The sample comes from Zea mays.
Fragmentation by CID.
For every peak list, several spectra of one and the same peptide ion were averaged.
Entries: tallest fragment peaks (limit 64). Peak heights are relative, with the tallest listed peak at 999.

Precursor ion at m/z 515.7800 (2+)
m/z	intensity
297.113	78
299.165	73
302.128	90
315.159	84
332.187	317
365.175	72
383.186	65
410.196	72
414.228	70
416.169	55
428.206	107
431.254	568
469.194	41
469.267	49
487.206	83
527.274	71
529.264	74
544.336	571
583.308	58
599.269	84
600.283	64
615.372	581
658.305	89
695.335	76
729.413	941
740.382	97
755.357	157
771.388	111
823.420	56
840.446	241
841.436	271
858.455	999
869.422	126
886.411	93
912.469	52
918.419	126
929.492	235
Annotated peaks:
332.187  y3
431.254  y4
544.336  y5
615.372  y6
729.413  y7
858.455  y8
929.492  y9
302.128  b3
416.169  b4
487.206  b5
600.283  b6
315.159  y3-NH3
414.228  y4-NH3
840.446  y8-H2O
841.436  y8-NH3
912.469  y9-NH3
469.194  b5-H2O
299.165  int NAL
428.206  int ENAL
Putative peptide: TAENALVNAK
Conf.: 99%
Close rivals: none
Modifications: none; Molecular formula: C43H75N13O16; Bond coverage: 7 of 9